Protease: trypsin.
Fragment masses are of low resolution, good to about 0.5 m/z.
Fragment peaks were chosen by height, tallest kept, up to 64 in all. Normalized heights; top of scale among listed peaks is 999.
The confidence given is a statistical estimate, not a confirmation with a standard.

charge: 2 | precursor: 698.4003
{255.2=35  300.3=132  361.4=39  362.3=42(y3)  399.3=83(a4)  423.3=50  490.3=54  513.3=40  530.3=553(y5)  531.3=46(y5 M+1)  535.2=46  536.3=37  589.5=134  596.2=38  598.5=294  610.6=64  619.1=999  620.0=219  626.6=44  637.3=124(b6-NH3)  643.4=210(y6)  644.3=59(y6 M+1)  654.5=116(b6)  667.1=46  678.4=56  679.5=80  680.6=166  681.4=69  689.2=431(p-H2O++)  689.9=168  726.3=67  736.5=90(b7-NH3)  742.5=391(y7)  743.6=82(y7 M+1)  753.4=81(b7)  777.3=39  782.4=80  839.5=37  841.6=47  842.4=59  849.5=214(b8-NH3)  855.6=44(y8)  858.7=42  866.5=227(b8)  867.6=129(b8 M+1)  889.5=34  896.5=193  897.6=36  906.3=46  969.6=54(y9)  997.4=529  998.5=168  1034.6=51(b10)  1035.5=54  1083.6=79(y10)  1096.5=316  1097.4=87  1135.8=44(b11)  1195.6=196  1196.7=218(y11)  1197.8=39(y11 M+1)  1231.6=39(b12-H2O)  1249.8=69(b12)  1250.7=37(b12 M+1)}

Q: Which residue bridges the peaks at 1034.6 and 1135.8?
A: gap=101.2; residue=threonine (T); residue mass=101.0

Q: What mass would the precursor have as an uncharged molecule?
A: 1394.786 Da = 2 × (m/z − 1.00728).

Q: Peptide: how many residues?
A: Its length is 13 residues.

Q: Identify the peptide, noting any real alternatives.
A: AQLNNIVLPATNK, confident